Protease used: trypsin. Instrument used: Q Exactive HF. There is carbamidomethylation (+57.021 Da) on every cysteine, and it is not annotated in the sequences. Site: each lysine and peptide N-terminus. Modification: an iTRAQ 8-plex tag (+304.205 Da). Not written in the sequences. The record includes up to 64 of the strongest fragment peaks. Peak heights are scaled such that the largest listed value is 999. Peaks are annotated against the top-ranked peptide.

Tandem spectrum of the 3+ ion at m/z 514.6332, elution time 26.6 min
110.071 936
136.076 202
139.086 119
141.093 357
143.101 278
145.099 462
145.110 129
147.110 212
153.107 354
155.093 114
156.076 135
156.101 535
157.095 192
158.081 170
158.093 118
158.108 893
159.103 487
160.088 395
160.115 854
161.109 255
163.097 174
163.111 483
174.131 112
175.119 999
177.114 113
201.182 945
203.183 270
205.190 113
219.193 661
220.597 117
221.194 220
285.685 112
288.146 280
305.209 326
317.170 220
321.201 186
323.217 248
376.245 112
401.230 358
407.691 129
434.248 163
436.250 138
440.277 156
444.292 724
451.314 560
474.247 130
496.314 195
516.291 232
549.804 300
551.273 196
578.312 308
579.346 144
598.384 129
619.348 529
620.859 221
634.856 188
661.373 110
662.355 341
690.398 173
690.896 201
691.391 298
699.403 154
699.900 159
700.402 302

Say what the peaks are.
175.119 y1 +R, 444.292 y4 +GLV, 496.314 y6(2+) +KD, 436.250 b1 +M, 551.273 b2 +D, 549.804 b4(2+) +KD, 578.312 b5(2+) +G, 634.856 b6(2+) +L, 158.093 y1-NH3, 305.209 tag ion

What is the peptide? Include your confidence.
MDKDGLVR
Chance of being right: 99%

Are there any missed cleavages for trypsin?
The missed-cleavage count is 1, with no cut after K3.

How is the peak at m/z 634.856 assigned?
m/z 634.856 = b6(2+); the first 6 residues (MDKDGL), charge 2+.

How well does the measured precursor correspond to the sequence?
Expected m/z 514.6358; deviation -5.1 ppm.